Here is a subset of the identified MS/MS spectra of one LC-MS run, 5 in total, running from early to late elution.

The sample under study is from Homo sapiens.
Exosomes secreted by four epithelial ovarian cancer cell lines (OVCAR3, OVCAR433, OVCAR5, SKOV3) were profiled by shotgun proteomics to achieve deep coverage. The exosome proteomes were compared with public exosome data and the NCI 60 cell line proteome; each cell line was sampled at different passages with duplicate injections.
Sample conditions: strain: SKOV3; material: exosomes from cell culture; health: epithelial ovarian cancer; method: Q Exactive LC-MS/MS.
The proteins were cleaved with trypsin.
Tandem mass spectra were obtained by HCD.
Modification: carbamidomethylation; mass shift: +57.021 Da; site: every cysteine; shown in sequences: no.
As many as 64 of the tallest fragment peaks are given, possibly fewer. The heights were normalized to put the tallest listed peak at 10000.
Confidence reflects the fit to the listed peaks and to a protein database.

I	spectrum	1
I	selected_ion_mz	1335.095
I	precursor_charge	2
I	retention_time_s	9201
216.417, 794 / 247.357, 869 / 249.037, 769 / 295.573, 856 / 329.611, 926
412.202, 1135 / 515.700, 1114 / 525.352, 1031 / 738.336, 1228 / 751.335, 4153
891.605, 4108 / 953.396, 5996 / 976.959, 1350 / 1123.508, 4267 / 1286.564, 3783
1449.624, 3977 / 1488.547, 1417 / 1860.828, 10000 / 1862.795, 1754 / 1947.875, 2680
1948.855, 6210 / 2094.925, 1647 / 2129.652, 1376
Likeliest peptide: SLDGTTFSPWQYYAVSDSECLSR - 0.90
Stretches of unproven order: S1-T6, P9-Q11, A14-V15, S16-D17, S18-R23
Ions assigned:
* 751.335 = y6
* 953.396 = y8
* 1123.508 = y10
* 1286.564 = y11
* 1449.624 = y12
* 1860.828 = y15
* 1947.875 = y16
* 2094.925 = y17

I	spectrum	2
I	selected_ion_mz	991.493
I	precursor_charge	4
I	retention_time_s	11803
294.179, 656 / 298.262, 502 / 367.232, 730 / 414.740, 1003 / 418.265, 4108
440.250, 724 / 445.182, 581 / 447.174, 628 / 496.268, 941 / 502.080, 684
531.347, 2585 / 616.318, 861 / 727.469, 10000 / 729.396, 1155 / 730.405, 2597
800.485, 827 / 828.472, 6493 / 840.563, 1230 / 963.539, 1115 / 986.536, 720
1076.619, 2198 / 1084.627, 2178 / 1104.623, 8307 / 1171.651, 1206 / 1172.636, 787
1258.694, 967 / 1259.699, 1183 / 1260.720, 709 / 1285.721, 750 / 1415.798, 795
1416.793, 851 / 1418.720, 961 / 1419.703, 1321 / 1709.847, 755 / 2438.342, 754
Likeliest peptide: RVSWSLVYLPTIQSCWNYGFSCSSDELPVLGLTK - 0.90
Stretches of unproven order: R1-S5, P10-I12, Q13-Y18, G19-S21, D25-E26, P28-V29, G31-K34
Ions assigned:
* 418.265 = y4
* 531.347 = y5
* 727.469 = y7
* 840.563 = y8
* 1084.627 = y10
* 1171.651 = y11
* 1258.694 = y12
* 1418.720 = y13
* 1709.847 = y16
* 616.318 = b5
* 729.396 = b6
* 828.472 = b7
* 414.740 = b7²⁺
* 496.268 = b8²⁺
* 1104.623 = b9
* 1415.798 = b12
* 1076.619 = a9
* 367.232 = int(PVLG)
* 440.250 = int(PTIQ)
* 1259.699 = y12 13C
* 1416.793 = b12 13C

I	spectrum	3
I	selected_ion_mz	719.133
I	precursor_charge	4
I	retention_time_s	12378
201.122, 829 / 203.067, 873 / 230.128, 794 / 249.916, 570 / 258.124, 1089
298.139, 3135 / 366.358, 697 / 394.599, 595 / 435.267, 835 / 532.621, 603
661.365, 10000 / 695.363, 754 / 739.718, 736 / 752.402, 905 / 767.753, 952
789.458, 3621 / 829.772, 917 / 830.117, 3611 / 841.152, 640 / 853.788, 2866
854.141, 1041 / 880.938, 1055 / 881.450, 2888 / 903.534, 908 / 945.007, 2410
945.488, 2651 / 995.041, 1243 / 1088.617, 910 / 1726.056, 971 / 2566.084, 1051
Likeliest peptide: DSLAWLSLVKEELGDEWLKPELFR - 0.90
Stretches of unproven order: D1-S2, L3-A4, L6-V9, E11-L13, G14-E16, W17-L18, P20-E21, L22-R24
Ions assigned:
* 435.267 = y3
* 661.365 = y5
* 789.458 = y6
* 1088.617 = y8
* 695.363 = y11²⁺
* 880.938 = y14²⁺
* 945.007 = y15²⁺
* 767.753 = y19³⁺
* 829.772 = y20³⁺
* 203.067 = b2
* 298.139 = b3-H2O
* 201.122 = int(SL)
* 230.128 = int(AW-CO)
* 258.124 = int(AW)

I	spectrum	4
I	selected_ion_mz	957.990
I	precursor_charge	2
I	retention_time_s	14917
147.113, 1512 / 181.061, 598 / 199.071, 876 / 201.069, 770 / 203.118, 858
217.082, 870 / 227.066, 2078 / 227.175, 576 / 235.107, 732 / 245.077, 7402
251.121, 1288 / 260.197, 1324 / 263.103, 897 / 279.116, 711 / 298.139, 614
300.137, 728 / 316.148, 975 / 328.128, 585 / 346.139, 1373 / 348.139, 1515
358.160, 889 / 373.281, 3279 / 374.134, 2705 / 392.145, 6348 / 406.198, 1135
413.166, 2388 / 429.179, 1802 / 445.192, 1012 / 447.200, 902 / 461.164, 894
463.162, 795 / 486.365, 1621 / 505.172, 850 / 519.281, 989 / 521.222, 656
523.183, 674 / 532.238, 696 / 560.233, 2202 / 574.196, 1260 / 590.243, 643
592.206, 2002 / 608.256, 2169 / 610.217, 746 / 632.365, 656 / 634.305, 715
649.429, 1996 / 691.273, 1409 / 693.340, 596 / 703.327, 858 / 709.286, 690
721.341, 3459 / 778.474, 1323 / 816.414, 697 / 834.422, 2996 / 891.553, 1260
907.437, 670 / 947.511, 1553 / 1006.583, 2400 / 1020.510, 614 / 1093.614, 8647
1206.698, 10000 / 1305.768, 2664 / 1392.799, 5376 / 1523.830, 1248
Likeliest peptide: EDFMSVLSDIEYILIK - 0.99
Stretches of unproven order: E1-D2
Ions assigned:
* 147.113 = y1
* 260.197 = y2
* 373.281 = y3
* 486.365 = y4
* 649.429 = y5
* 778.474 = y6
* 891.553 = y7
* 1006.583 = y8
* 1093.614 = y9
* 1206.698 = y10
* 1305.768 = y11
* 1392.799 = y12
* 1523.830 = y13
* 245.077 = b2
* 392.145 = b3
* 523.183 = b4
* 610.217 = b5
* 709.286 = b6
* 227.066 = b2-H2O
* 374.134 = b3-H2O
* 505.172 = b4-H2O
* 592.206 = b5-H2O
* 691.273 = b6-H2O
* 217.082 = a2
* 227.175 = int(IL)
* 235.107 = int(DF-CO)
* 251.121 = int(FM-CO)
* 263.103 = int(DF)
* 279.116 = int(FM)
* 298.139 = int(LSD-H2O)
* 316.148 = int(LSD)
* 358.160 = int(DIE)
* 406.198 = int(IEY)
* 445.192 = int(SDIE)
* 519.281 = int(IEYI)
* 521.222 = int(DIEY)

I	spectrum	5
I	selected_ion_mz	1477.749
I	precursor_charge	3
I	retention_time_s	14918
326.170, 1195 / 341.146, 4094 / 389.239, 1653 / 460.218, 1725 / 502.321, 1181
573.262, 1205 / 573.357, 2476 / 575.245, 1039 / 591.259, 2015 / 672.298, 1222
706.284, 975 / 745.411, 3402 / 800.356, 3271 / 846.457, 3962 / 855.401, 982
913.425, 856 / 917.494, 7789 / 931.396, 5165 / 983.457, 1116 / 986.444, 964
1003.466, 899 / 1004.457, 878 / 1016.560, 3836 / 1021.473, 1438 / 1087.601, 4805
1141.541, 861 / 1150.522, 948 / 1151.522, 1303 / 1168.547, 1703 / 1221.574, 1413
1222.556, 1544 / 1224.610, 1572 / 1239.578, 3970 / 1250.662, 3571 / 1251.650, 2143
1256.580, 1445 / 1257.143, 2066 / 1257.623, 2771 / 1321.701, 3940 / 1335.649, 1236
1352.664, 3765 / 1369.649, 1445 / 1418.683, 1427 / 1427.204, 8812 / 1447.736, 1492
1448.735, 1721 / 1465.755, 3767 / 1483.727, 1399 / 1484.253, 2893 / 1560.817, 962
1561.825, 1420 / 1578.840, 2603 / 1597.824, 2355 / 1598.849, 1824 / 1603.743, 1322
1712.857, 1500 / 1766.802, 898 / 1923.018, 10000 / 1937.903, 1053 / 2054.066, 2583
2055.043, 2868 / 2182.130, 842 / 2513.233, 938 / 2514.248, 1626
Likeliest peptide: QLQGYCASLFAILLPQDPSFQMPLDLYAYAVATGDALLEK - 0.99
Stretches of unproven order: Q1-L9, P15-D17, P18-F20, P23-L24, L26-Y27, G34-D35, L38-K40
Ions assigned:
* 389.239 = y3
* 502.321 = y4
* 573.357 = y5
* 745.411 = y7
* 846.457 = y8
* 917.494 = y9
* 1016.560 = y10
* 1087.601 = y11
* 1250.662 = y12
* 1321.701 = y13
* 1597.824 = y15
* 1712.857 = y16
* 1923.018 = y18
* 2054.066 = y19
* 2182.130 = y20
* 2513.233 = y23
* 1257.143 = y23²⁺
* 1427.204 = y26²⁺
* 1483.727 = y27²⁺
* 1021.473 = b9
* 1168.547 = b10
* 1239.578 = b11
* 1352.664 = b12
* 1465.755 = b13
* 1578.840 = b14
* 1369.649 = y25-H2O²⁺
* 1418.683 = y26-NH3²⁺
* 573.262 = b5-NH3
* 1003.466 = b9-H2O
* 1004.457 = b9-NH3
* 1150.522 = b10-H2O
* 1151.522 = b10-NH3
* 1221.574 = b11-H2O
* 1222.556 = b11-NH3
* 1335.649 = b12-NH3
* 1447.736 = b13-H2O
* 1448.735 = b13-NH3
* 1560.817 = b14-H2O
* 1561.825 = b14-NH3
* 326.170 = int(PLD)
* 341.146 = int(PQD)
* 460.218 = int(PSFQ)
* 591.259 = int(PSFQM)
* 672.298 = int(PQDPSF)
* 2514.248 = y23 13C